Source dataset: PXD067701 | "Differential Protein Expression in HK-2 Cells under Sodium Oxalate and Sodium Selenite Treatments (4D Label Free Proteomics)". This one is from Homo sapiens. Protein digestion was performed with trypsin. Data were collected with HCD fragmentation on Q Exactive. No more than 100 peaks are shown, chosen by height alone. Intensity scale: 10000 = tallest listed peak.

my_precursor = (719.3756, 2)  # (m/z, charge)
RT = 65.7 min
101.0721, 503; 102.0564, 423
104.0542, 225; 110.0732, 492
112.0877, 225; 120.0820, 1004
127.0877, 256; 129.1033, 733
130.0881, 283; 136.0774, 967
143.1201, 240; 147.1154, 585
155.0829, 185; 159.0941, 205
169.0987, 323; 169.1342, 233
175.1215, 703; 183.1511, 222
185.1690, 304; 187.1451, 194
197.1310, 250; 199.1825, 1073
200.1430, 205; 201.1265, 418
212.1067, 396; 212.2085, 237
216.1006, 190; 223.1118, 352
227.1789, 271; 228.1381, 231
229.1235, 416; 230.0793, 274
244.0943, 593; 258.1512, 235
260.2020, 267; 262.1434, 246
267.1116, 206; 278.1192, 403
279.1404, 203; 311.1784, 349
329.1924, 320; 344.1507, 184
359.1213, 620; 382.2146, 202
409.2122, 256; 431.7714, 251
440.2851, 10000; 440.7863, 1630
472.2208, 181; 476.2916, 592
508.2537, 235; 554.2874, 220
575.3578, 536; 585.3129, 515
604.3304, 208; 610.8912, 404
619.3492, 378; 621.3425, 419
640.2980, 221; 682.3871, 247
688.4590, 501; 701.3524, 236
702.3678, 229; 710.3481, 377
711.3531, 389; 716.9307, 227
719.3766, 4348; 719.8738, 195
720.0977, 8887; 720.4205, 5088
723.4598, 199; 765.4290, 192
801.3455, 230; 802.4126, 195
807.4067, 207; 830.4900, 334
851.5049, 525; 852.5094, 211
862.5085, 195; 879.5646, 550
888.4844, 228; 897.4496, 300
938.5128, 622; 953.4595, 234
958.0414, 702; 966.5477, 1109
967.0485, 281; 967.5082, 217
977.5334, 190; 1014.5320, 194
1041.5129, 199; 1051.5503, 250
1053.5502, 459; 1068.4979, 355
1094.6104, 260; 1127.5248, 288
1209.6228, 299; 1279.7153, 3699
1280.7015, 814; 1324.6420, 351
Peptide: IDDQDYLVSLTR
Confidence in the match: 0.90
Other contenders: none
Mods: none | Elemental formula: C62H100N16O23 | Monoisotopic mass: 1436.7147 Da | Mass error: +15.2 ppm | Bond coverage: 8 of 11 | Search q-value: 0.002 | Organism: Homo sapiens
Ions assigned: 101.0721: Imm-Q | 112.0877: Imm-R-NH3 | 136.0774: Imm-Y | 175.1215: y1 | 201.1265: a2 | 229.1235: b2 | 344.1507: b3 | 476.2916: y4 | 575.3578: y5 | 719.3766: p^2+ | 719.8738: p^2+ isotope | 851.5049: y7 | 852.5094: y7 isotope | 966.5477: y8 | 1094.6104: y9 | 1209.6228: y10 | 1324.6420: y11